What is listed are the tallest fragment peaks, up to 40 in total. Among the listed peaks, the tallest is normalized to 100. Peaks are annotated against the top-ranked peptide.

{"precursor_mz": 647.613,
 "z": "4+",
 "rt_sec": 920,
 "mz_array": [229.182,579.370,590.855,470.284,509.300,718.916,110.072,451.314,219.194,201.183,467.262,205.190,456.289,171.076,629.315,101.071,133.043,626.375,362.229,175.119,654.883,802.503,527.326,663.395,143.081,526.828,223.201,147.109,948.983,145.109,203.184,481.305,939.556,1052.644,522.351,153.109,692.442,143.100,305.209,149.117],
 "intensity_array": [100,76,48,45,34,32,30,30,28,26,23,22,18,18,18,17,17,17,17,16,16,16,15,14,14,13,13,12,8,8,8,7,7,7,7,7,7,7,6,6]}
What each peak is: 579.370: y3 | 590.855: b7++ | 470.284: b5++ | 718.916: b10++ | 110.072: imm(H) | 451.314: y1 | 101.071: imm(Q) | 133.043: imm(C(cam)) | 626.375: b8++ | 654.883: b9++ | 802.503: b4 | 527.326: b6++ iso1 | 526.828: b6++ | 939.556: b5 | 1052.644: b6 | 522.351: y2 | 305.209: intact tag
Best hit: (itraq8)-REIVHIQAGQC(cam)GNQIGAK(itraq8) (confidence 50%) or (itraq8)-REIVHLQAGQC(cam)GNQIGAK(itraq8) (confidence 50%)
Leucine and isoleucine cannot be told apart here.
Measured neutral mass: 2586.423 Da

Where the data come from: The sample was digested using trypsin. Tandem mass spectra were obtained on Q Exactive.